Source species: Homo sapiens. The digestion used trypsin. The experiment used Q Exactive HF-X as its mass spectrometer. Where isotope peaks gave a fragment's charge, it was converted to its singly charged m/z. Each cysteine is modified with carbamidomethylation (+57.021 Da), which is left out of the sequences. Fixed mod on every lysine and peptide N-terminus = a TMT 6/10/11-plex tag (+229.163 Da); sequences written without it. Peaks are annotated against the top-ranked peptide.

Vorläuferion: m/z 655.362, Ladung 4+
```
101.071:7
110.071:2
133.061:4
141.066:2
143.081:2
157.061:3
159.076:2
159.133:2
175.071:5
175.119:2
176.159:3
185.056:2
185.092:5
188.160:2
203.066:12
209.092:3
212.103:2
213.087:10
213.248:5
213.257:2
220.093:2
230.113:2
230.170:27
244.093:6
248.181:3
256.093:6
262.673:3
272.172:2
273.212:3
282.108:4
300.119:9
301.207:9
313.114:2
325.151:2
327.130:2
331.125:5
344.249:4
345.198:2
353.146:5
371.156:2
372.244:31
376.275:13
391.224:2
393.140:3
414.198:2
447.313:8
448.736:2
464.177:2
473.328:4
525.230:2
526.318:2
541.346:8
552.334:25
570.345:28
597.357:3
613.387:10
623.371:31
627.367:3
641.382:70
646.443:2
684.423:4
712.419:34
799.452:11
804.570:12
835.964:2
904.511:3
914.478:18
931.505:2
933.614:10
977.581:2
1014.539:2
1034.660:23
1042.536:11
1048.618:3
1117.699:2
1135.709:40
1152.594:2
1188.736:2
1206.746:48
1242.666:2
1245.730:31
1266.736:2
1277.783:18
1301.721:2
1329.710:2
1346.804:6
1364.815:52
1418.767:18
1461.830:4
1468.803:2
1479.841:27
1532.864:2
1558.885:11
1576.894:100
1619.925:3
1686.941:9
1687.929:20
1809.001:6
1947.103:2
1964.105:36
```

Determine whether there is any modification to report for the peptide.
No, none to report.

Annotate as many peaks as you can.
376.275 y1 +K; 447.313 y2 +A; 804.570 y3 +K; 933.614 y4 +E; 1034.660 y5 +T; 1135.709 y6 +T; 1206.746 y7 +A; 1277.783 y8 +A; 1364.815 y9 +S; 1479.841 y10 +D; 1576.894 y11 +P; 301.207 b1 +A; 372.244 b2 +A; 570.345 b4 +PT; 641.382 b5 +A; 712.419 b6 +A; 799.452 b7 +S; 914.478 b8 +D; 1042.536 b9 +Q; 1117.699 y6-H2O; 1188.736 y7-H2O; 1346.804 y9-H2O; 1461.830 y10-H2O; 1558.885 y11-H2O; 1686.941 y12-H2O; 1687.929 y12-NH3; 552.334 b4-H2O; 623.371 b5-H2O; 273.212 a1; 344.249 a2; 613.387 a5; 684.423 a6; 1014.539 a9; 141.066 internal AS-H2O; 143.081 internal AA; 159.076 internal AS; 175.071 internal SD-CO; 185.056 internal SD-H2O; 185.092 internal PD-CO; 203.066 internal SD; 212.103 internal AAS-H2O; 213.087 internal PD; 230.113 internal AAS; 244.093 internal DQ; 282.108 internal PDS-H2O; 300.119 internal PDS; 313.114 internal SDQ-H2O; 331.125 internal SDQ; 371.156 internal PDSA; 101.071 imm(Q); 230.170 whole tag

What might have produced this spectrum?
AAPTAASDQPDSAATTEKAK
Confidence in the match: near certain

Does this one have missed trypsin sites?
1 missed, following K18.

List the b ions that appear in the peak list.
b1, b2, b4, b5, b6, b7, b8 and b9.